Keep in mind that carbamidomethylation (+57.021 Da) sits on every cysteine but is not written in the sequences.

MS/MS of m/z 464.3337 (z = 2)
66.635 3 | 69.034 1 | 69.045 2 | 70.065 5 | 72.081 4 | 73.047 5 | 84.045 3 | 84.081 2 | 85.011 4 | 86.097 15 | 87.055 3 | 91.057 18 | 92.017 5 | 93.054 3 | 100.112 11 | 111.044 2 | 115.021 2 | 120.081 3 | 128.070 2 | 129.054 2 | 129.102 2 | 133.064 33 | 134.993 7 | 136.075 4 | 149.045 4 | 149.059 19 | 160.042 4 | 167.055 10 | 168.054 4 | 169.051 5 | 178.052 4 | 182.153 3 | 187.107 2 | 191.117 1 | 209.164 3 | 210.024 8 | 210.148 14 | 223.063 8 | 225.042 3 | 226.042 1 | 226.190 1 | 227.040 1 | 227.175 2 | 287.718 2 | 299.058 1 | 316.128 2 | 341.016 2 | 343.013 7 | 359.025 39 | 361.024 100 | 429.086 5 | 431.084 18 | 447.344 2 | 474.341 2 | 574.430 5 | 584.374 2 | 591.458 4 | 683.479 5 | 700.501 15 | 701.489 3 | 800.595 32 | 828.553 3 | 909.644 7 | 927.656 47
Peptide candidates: no peptide assigned
Measured neutral mass: 926.653 Da

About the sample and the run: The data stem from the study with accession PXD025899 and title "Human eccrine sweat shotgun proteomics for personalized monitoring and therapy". The biological material was derived from Homo sapiens. Acetonitrile protein precipitation, DTT/iodoacetamide, two-step trypsin digestion, C18 ZipTip desalting, MassPREP digest standard spike; nanoLC M-Class HSS T3 C18 180 min gradient, Q Exactive Plus, positive DDA top10; pooled libraries in split m/z ranges. Conditions of this sample: material: eccrine sweat; clinical group: healthy. Proteins were cut into peptides with trypsin. Run on Q Exactive Plus. Multiply charged fragments may be listed at their singly charged m/z, since the data were charge-deconvoluted.